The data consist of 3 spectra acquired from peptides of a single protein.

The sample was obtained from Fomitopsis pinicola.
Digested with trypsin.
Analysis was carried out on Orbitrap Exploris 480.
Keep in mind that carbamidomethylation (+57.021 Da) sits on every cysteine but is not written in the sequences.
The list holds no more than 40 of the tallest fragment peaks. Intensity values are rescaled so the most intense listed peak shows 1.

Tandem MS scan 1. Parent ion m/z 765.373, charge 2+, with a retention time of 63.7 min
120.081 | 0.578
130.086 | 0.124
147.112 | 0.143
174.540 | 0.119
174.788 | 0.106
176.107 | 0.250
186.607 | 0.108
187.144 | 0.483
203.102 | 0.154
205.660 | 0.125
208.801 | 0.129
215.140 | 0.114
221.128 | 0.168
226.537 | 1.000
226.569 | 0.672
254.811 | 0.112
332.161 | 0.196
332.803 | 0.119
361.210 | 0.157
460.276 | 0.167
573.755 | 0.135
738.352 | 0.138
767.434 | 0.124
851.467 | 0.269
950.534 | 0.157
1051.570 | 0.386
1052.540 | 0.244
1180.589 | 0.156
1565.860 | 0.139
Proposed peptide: FTTEAEIDYVVDK
Confidence in the match: very high
Competing matches: none close
Ions assigned:
m/z 120.081: Imm-F
m/z 130.086: y1-NH3
m/z 147.112: y1
m/z 221.128: a2
m/z 332.161: b3-H2O
m/z 361.210: y3
m/z 460.276: y4
m/z 738.352: y6
m/z 851.467: y7
m/z 1180.589: y10

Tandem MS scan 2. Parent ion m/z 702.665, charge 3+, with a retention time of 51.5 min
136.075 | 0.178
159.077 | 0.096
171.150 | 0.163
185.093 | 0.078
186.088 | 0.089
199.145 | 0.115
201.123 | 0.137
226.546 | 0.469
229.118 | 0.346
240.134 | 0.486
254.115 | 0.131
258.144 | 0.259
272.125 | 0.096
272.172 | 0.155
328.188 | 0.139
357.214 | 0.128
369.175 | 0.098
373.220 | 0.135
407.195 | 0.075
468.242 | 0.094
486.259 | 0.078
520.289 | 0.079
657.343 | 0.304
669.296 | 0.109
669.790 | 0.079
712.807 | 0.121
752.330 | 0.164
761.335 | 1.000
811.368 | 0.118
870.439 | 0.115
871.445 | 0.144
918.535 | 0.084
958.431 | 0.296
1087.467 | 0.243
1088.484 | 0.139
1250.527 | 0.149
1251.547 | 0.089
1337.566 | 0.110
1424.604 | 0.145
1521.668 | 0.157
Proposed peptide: ASVVEVPSSYEGEDHFTPR
Confidence in the match: very high
Competing matches: none close
Ions assigned:
m/z 136.075: Imm-Y
m/z 159.077: b2
m/z 171.150: internal VV-CO
m/z 185.093: internal PS
m/z 199.145: internal VV
m/z 201.123: internal VE-CO
m/z 229.118: internal VE
m/z 240.134: b3-H2O
m/z 254.115: internal PSS-H2O
m/z 258.144: b3
m/z 272.125: internal PSS
m/z 272.172: y2
m/z 328.188: internal VVE
m/z 357.214: b4
m/z 373.220: y3
m/z 468.242: b5-H2O
m/z 486.259: b5
m/z 520.289: y4
m/z 657.343: y5
m/z 669.296: y11++
m/z 712.807: y12++
m/z 752.330: y13-H2O++
m/z 761.335: y13++
m/z 958.431: y8
m/z 1087.467: y9
m/z 1250.527: y10
m/z 1337.566: y11
m/z 1424.604: y12
m/z 1521.668: y13

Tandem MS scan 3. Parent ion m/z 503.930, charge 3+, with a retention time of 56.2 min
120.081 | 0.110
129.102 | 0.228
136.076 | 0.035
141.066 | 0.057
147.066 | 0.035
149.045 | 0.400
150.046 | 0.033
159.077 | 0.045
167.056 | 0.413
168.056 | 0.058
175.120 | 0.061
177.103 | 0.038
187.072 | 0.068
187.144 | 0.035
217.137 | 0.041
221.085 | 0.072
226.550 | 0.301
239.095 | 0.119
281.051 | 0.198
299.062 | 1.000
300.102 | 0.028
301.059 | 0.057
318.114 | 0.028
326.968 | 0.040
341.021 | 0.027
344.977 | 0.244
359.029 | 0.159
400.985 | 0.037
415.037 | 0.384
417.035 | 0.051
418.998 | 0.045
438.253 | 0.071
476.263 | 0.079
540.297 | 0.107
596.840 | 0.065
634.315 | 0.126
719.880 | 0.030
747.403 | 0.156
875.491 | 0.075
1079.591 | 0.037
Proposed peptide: ADMLGFKLETQTR
Confidence in the match: very high
Competing matches: none close
Ions assigned:
m/z 120.081: Imm-F
m/z 159.077: a2
m/z 175.120: y1
m/z 187.072: b2
m/z 300.102: b3-H2O
m/z 318.114: b3
m/z 438.253: y7++
m/z 540.297: y9++
m/z 596.840: y10++
m/z 634.315: y5
m/z 719.880: y12++
m/z 747.403: y6
m/z 875.491: y7
m/z 1079.591: y9

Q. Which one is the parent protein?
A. cysteine desulfurase (FOMPIDRAFT_1024412, S8E6L1, Fomitopsis schrenkii).

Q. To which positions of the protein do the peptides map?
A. ASVVEVPSSYEGEDHFTPR (43-61), ADMLGFKLETQTR (62-74), FTTEAEIDYVVDK (439-451).

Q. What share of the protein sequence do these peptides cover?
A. 9% of the sequence (45 out of 483 residues).